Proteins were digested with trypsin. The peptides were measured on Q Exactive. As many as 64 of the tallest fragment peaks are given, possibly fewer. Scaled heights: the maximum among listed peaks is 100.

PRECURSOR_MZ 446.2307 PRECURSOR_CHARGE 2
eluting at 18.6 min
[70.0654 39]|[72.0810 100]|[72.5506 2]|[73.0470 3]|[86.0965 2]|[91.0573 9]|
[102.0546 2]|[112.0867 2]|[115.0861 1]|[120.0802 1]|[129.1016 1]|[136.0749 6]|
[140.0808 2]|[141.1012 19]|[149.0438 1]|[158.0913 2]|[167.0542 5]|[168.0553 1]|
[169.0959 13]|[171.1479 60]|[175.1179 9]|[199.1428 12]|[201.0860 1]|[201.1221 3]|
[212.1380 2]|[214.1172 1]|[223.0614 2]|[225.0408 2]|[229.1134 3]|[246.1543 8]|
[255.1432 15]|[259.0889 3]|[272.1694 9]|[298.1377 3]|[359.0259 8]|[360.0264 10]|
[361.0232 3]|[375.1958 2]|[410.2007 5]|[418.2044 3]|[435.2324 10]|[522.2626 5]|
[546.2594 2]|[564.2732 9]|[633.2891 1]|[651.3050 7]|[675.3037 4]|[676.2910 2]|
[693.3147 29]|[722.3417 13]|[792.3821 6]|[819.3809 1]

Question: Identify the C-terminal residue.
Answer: Arginine, written R.

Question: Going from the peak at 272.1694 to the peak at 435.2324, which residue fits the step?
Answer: The peaks are 163.0630 apart, matching tyrosine (Y) with residue mass 163.0633.

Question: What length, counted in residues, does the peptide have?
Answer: Its length is 7 residues.

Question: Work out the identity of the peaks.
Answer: 175.12 (y1+); 272.17 (y2+); 435.23 (y3+); 564.27 (y4+); 693.31 (y5+); 792.38 (y6+); 199.14 (b2+); 158.09 (y1-NH3+); 255.14 (y2-NH3+); 418.20 (y3-NH3+); 546.26 (y4-H2O+); 675.30 (y5-H2O+); 676.29 (y5-NH3+); 171.15 (a2+); 259.09 (int EE); 70.07 (imm. P); 72.08 (imm. V); 102.05 (imm. E); 112.09 (imm. R-NH3); 136.07 (imm. Y)

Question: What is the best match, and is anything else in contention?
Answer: VVEEYPR (prob. 99%)

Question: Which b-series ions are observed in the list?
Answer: b2.

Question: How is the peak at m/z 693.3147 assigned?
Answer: Peak at m/z 693.3147, assigned y5+: the last 5 residues (EEYPR), charge 1+.